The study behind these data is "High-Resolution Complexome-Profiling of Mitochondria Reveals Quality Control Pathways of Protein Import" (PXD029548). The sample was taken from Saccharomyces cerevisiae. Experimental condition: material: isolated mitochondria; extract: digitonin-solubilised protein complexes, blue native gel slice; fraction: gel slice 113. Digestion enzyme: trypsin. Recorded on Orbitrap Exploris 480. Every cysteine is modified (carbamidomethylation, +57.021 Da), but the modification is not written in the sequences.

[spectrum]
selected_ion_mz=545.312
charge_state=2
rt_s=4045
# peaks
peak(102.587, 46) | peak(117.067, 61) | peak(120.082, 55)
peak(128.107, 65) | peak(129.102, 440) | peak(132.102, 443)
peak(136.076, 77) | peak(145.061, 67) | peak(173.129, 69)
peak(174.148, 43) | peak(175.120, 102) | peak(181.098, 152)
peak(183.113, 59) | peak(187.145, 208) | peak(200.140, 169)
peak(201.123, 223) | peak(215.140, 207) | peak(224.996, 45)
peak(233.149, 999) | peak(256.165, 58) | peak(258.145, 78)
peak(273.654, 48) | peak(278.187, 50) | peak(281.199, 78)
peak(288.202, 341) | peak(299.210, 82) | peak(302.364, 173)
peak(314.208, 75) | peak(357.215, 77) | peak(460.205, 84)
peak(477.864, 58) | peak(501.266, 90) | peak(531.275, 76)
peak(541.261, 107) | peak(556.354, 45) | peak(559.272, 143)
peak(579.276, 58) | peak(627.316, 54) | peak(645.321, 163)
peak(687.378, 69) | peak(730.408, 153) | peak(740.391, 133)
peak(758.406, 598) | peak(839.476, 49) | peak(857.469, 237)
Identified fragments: 233.15 -> y2; 758.41 -> b8; 132.10 -> y1; 857.47 -> b9; 201.12 -> int VT; 215.14 -> y2-18; 200.14 -> b2; 645.32 -> b7; 730.41 -> a8; 740.39 -> b8-18; 501.27 -> b5; 299.21 -> b3; 281.20 -> b3-18; 258.15 -> int SGI; 357.22 -> int SGIV; 314.21 -> y3-18; 173.13 -> int VT-28; 145.06 -> int SG; 117.07 -> int SG-28; 183.11 -> b2-17; 627.32 -> b7-18
Sequence: AKVSDSGIVTL
Confidence in the match: very high
Could also be: -
Modified residues: none | Monoisotopic mass: 1088.6077 Da | Bond coverage: 7 of 10 | Neutral mass: 1088.609 Da